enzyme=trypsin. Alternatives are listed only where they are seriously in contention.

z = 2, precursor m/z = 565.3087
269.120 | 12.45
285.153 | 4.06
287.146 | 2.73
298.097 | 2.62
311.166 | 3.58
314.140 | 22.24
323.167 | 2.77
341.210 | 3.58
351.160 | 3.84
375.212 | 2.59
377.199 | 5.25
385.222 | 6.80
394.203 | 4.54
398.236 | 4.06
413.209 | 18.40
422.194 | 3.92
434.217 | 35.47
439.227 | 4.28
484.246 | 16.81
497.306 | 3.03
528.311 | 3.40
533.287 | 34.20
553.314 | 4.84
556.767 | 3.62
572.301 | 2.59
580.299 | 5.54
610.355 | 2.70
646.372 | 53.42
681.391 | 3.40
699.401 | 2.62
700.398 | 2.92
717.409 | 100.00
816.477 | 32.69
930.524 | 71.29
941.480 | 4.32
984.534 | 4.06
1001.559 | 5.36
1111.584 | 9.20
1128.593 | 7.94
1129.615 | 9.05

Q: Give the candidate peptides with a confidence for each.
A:
  (+57.02)-AANVALVGTEK: 85%
  none of these: 15%

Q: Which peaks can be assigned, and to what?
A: 285.153 int. ANV; 314.140 b3; 377.199 y3; 398.236 int. NVAL; 413.209 b4; 434.217 y4; 484.246 b5; 533.287 y5; 580.299 b6-17; 646.372 y6; 699.401 y7-18; 700.398 y7-17; 717.409 y7; 816.477 y8; 930.524 y9; 984.534 y10-17; 1001.559 y10; 1129.615 parent

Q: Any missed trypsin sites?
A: There are none.